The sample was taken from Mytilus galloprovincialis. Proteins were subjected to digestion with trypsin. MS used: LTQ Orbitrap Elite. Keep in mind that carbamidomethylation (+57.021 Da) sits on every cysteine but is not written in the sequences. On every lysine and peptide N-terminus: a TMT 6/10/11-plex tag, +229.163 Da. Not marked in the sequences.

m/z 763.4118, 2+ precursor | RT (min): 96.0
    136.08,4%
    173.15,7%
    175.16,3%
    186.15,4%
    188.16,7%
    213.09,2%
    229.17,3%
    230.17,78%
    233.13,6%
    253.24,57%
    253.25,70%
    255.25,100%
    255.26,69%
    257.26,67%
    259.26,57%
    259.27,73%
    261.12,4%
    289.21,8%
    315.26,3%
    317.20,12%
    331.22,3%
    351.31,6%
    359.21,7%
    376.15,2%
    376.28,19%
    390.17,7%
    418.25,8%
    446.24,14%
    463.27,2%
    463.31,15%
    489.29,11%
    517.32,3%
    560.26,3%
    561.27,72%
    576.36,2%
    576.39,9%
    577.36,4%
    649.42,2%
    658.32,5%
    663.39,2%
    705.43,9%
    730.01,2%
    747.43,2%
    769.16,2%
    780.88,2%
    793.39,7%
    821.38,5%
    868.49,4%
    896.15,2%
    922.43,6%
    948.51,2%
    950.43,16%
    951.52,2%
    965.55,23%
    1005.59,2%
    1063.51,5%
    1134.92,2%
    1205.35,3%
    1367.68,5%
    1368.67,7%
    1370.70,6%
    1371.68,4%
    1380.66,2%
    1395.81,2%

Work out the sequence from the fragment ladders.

The precursor at m/z 763.4118, charge 2+, has a neutral mass of 1524.809 Da.

In the y series, reading runs from the C-terminus and begins at water plus a proton (19.018):
y1 376.28: +357.26 = K(+229.16)
y2 463.31: +87.03 = S
y3 576.39: +113.08 = L/I
y4 705.43: +129.04 = E
y5 868.49: +163.06 = Y
y6 965.55: +97.06 = P
From the final y ion to the whole peptide (MH+): 560.27 = residues left unassigned

b series, read from the N-terminus, beginning at a proton (1.007):
b1 317.20: +316.19 = S with the terminal +229.16
b2 446.24: +129.04 = E
b3 561.27: +115.03 = D
b4 658.32: +97.05 = P
b5 821.38: +163.06 = Y
b6 950.43: +129.05 = E
b7 1063.51: +113.08 = L/I
Step from the last b ion to MH+ less water: 444.30 = possibly K(+229.16) + S (order not shown)

Calculated mass 1524.808 Da; matched peptide SEDPYELSK. The mass differences alone cannot distinguish L from I.

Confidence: 0.99
Identified fragments:
m/z 230.17: tag ion
m/z 561.27: b3
m/z 965.55: y6
m/z 376.28: y1
m/z 950.43: b6
m/z 463.31: y2
m/z 446.24: b2
m/z 317.20: b1
m/z 576.39: y3
m/z 705.43: y4
m/z 289.21: a1
m/z 418.25: a2
m/z 793.39: a5
m/z 390.17: internal PYE
m/z 922.43: a6
m/z 658.32: b4
m/z 821.38: b5
m/z 1063.51: b7
m/z 136.08: imm. Y
m/z 868.49: y5
m/z 376.15: internal DPY